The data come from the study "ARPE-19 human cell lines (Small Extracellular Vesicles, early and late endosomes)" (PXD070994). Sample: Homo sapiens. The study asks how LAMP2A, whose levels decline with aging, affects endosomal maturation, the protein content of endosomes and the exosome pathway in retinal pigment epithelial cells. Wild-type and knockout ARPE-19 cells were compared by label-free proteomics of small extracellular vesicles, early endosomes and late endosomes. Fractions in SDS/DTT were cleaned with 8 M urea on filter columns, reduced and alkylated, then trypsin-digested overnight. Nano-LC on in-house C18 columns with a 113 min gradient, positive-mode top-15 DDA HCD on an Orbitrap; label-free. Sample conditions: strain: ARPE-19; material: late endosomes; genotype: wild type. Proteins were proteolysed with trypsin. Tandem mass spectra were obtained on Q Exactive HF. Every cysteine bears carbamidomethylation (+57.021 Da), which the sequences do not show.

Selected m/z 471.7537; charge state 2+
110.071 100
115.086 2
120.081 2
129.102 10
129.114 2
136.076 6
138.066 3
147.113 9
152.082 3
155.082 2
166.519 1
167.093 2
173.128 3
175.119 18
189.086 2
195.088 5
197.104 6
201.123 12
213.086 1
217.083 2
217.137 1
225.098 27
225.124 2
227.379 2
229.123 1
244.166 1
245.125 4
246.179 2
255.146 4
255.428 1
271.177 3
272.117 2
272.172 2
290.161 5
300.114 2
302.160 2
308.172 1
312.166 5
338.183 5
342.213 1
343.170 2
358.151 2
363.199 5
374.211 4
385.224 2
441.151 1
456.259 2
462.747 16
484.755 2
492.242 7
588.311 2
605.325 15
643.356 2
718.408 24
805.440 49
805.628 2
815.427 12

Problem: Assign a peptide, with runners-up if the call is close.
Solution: {"HSIIETSR": "99%"}

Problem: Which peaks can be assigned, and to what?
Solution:
110.071 → immonium H
129.114 → immonium R
173.128 → int SI-CO
175.119 → y1+
189.086 → int TS
197.104 → a2+
201.123 → int SI
225.098 → b2+
245.125 → y2-NH3+
338.183 → b3+
363.199 → y3+
462.747 → p-H2O++
492.242 → y4+
605.325 → y5+
718.408 → y6+
805.440 → y7+

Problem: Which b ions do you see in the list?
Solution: b2 and b3.

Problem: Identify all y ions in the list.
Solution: y1, y3, y4, y5, y6 and y7.

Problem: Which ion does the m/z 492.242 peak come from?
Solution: Ion: y4+. m/z: 492.242. Corresponds to the last 4 residues (ETSR), charge 1+.